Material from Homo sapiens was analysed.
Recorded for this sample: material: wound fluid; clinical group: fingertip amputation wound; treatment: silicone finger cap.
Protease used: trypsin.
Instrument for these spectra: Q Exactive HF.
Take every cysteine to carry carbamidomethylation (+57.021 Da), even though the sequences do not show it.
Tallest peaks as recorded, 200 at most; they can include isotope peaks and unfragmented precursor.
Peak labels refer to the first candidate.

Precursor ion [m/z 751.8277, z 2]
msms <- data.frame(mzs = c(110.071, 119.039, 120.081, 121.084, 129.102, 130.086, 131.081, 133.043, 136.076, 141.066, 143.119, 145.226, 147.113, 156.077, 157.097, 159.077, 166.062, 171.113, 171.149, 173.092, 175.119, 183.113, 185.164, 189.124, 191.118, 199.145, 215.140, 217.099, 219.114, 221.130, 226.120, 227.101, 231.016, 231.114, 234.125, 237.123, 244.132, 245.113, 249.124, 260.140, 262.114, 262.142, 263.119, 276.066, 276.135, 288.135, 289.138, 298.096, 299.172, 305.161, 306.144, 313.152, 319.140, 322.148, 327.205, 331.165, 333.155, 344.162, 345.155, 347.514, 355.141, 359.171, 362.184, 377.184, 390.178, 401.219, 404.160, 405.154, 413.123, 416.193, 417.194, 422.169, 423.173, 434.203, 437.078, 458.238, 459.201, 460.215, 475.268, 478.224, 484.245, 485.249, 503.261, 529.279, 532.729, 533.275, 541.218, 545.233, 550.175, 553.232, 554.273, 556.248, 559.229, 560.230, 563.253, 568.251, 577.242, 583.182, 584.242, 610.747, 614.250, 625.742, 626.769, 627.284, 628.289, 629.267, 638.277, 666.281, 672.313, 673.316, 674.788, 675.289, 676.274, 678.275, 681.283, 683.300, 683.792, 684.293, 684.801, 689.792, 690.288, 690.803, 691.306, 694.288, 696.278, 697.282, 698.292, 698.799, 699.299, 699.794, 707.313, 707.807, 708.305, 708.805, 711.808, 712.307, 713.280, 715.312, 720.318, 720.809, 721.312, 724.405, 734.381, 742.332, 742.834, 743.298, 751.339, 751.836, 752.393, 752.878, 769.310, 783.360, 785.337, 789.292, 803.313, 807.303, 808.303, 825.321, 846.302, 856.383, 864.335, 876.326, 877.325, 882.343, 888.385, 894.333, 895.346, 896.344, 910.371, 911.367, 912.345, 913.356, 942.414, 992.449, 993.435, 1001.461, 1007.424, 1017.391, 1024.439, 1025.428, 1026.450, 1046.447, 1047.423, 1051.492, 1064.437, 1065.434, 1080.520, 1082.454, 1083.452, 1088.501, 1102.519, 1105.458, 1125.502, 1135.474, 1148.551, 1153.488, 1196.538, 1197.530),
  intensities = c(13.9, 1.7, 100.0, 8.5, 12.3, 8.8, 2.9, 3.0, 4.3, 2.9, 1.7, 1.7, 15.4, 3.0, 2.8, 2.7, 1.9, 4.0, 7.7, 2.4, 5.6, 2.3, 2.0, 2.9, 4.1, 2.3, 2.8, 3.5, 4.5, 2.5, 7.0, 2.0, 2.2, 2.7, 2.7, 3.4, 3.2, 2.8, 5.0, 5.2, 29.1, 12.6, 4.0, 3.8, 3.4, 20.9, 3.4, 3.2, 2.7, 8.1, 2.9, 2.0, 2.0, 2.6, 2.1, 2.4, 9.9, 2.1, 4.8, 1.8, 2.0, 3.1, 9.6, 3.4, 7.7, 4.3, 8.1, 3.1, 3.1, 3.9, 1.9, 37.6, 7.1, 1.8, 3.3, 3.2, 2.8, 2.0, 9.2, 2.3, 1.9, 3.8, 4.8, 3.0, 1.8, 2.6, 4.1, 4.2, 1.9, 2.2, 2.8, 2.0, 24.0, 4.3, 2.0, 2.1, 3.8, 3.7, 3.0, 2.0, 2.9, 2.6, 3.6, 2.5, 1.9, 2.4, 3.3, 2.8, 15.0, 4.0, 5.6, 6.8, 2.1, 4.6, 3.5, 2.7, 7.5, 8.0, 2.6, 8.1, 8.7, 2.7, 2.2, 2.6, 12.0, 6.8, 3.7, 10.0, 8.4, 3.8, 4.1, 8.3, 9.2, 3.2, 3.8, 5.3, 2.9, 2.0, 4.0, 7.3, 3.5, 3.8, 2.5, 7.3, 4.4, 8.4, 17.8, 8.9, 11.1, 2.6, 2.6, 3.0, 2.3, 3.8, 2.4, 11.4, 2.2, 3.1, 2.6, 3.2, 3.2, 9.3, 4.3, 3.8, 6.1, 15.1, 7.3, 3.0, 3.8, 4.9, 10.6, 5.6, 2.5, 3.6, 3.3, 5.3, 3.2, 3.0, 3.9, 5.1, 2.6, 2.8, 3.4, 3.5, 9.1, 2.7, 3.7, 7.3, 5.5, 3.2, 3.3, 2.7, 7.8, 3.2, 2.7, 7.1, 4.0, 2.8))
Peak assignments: 147.113 y1, 262.142 y2, 422.169 y3, 559.229 y4, 672.313 y5, 825.321 y6, 912.345 y7, 1025.428 y8, 159.077 b2, 306.144 b3, 377.184 b4, 478.224 b5, 129.102 y1-18, 130.086 y1-17, 244.132 y2-18, 245.113 y2-17, 404.160 y3-18, 541.218 y4-18, 807.303 y6-18, 894.333 y7-18, 1007.424 y8-18, 141.066 b2-18, 288.135 b3-18, 359.171 b4-18, 460.215 b5-18, 131.081 a2, 173.092 int AT, 191.118 int FA-28, 215.140 int TL, 219.114 int FA, 221.130 int TF-28, 231.114 int TF-18, 249.124 int TF, 276.066 int CD, 298.096 int HC, 413.123 int HCD, 110.071 immonium H, 120.081 immonium F, 133.043 immonium C(cam), 121.084 immonium F+i, 289.138 b3-18+i, 423.173 y3+i, 560.230 y4+i, 673.316 y5+i, 808.303 y6-18+i, 913.356 y7+i
Assignment: GTFATLSELHCDK + an aluminium ion in place of three protons (+23.958 Da) (site open)
Chance of being right: 0.90
Protein match: Hemoglobin subunit beta (HBB, P68871) | Position in protein: 84-96 | Organism: Homo sapiens | Observed mass: 1501.641 Da